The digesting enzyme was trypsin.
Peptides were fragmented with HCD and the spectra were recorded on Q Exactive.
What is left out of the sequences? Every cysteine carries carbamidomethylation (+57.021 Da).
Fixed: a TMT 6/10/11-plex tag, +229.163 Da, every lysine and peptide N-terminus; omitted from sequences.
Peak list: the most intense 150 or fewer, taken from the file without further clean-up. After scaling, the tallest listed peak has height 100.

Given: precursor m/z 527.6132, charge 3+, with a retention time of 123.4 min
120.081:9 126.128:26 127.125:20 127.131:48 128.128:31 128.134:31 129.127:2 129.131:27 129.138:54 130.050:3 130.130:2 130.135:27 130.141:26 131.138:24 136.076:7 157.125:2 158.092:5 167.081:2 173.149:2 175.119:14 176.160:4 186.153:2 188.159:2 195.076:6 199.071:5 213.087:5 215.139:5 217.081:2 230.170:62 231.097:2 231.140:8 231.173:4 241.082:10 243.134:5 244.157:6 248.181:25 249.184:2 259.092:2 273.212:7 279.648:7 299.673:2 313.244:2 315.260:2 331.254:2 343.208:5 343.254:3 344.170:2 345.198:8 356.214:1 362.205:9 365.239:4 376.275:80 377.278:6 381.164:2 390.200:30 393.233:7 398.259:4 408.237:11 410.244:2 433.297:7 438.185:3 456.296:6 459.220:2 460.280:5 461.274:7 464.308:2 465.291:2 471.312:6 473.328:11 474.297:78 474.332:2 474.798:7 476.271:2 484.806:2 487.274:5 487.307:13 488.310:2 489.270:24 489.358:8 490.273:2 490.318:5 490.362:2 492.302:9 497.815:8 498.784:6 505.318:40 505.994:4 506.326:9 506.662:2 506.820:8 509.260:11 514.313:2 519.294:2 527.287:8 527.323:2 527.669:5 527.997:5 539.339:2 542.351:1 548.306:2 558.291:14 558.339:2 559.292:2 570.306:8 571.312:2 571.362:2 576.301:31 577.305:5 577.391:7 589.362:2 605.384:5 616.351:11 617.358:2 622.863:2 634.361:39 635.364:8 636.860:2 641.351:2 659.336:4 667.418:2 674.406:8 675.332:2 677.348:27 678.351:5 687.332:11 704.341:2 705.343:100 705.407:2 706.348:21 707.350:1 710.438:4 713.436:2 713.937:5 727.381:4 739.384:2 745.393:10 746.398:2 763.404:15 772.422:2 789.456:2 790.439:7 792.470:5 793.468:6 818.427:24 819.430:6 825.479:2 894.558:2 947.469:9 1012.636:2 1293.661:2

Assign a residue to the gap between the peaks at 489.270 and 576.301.
The gap amounts to 87.031; the matching residue is serine (S) at residue mass 87.032.

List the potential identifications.
* CVSELEEEK [0.99]

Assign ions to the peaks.
376.275 -> y1; 505.318 -> y2; 634.361 -> y3; 763.404 -> y4; 390.200 -> b1; 489.270 -> b2; 576.301 -> b3; 705.343 -> b4; 818.427 -> b5; 947.469 -> b6; 487.307 -> y2-H2O; 244.157 -> y2-H2O(2+); 616.351 -> y3-H2O; 745.393 -> y4-H2O; 558.291 -> b3-H2O; 687.332 -> b4-H2O; 362.205 -> a1; 461.274 -> a2; 548.306 -> a3; 677.348 -> a4; 199.071 -> int(SE-H2O); 215.139 -> int(EL-CO); 217.081 -> int(SE); 231.097 -> int(EE-CO); 241.082 -> int(EE-H2O); 243.134 -> int(EL); 259.092 -> int(EE); 230.170 -> cleaved tag; 126.128 -> tag reporter; 127.125 -> tag reporter; 127.131 -> tag reporter; 128.128 -> tag reporter; 128.134 -> tag reporter; 129.127 -> tag reporter; 129.131 -> tag reporter; 129.138 -> tag reporter; 130.130 -> tag reporter; 130.135 -> tag reporter; 130.141 -> tag reporter; 131.138 -> tag reporter; 231.173 -> cleaved tag isotope; 377.278 -> y1 isotope; 488.310 -> y2-H2O isotope; 490.273 -> b2 isotope; 506.326 -> y2 isotope; 559.292 -> b3-H2O isotope; 577.305 -> b3 isotope; 617.358 -> y3-H2O isotope; 635.364 -> y3 isotope; 678.351 -> a4 isotope; 706.348 -> b4 isotope; 707.350 -> b4 2nd isotope; 746.398 -> y4-H2O isotope; 819.430 -> b5 isotope

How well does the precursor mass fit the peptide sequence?
The error is +0.5 ppm relative to the theoretical m/z of 527.6129.